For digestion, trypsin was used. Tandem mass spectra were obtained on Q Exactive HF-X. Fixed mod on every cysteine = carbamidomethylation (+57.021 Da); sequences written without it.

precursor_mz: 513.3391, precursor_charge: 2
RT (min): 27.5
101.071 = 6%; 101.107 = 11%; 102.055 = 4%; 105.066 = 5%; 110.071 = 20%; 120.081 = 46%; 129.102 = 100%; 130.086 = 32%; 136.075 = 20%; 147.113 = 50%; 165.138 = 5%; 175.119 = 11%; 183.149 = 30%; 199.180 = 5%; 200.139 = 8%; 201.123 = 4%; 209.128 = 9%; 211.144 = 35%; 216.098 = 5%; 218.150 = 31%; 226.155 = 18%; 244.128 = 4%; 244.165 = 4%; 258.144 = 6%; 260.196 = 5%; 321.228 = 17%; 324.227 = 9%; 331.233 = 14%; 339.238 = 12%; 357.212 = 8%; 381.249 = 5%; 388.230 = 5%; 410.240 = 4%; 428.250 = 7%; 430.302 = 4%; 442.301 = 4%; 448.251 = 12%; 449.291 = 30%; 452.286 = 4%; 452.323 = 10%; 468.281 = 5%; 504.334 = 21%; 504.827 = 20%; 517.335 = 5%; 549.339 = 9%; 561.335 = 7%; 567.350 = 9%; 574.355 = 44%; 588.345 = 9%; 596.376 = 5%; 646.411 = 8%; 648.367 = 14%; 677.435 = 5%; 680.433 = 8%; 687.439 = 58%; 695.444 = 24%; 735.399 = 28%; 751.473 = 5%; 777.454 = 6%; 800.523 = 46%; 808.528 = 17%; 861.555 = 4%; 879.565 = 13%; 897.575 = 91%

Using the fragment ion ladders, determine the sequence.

The precursor sits at m/z 513.3391 with charge 2+, so the neutral mass is 1024.664 Da.

y series from the C-terminal end, starting value H2O + H+ (19.018):
y1 147.113: +128.095 = K
y2 218.150: +71.037 = A
y3 331.233: +113.083 = L/I
y4 430.302: +99.069 = V
y5 517.335: +87.033 = S
y6 574.355: +57.020 = G
y7 687.439: +113.084 = L/I
y8 800.523: +113.084 = L/I
y9 897.575: +97.052 = P
Last y -> MH+ (whole peptide): 128.10 = K

b ladder from the N-terminus, baseline proton = 1.007:
b2 226.155: +225.148 = maybe K + P; order not shown
b3 339.238: +113.083 = L/I
b4 452.323: +113.085 = L/I
b6 596.376: +144.053 = maybe G + S; order not shown
b7 695.444: +99.068 = V
b8 808.528: +113.084 = L/I
b9 879.565: +71.037 = A
Delta (MH+ - H2O - last b): 128.10 = K

Spectrum assigned to KPLIGSVLAK (calc. 1024.664 Da). The mass differences alone cannot distinguish L from I.

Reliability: secure
Explained peaks: 101.107 is a1, 129.102 is y1-18, 130.086 is y1-17, 147.113 is y1, 183.149 is internal PL-28, 200.139 is y2-18, 201.123 is y2-17, 209.128 is b2-17, 211.144 is internal PL, 218.150 is y2, 226.155 is b2, 244.128 is internal GSV, 258.144 is internal IGS, 321.228 is b3-18, 324.227 is internal PLI, 331.233 is y3, 339.238 is b3, 357.212 is internal IGSV, 381.249 is internal PLIG, 430.302 is y4, 449.291 is y9^2, 452.323 is b4, 468.281 is internal PLIGS, 504.334 is precursor-18^2, 504.827 is precursor-17^2, 517.335 is y5, 567.350 is internal PLIGSV, 574.355 is y6, 596.376 is b6, 677.435 is b7-18, 687.439 is y7, 695.444 is b7, 800.523 is y8, 808.528 is b8, 861.555 is b9-18, 879.565 is b9, 897.575 is y9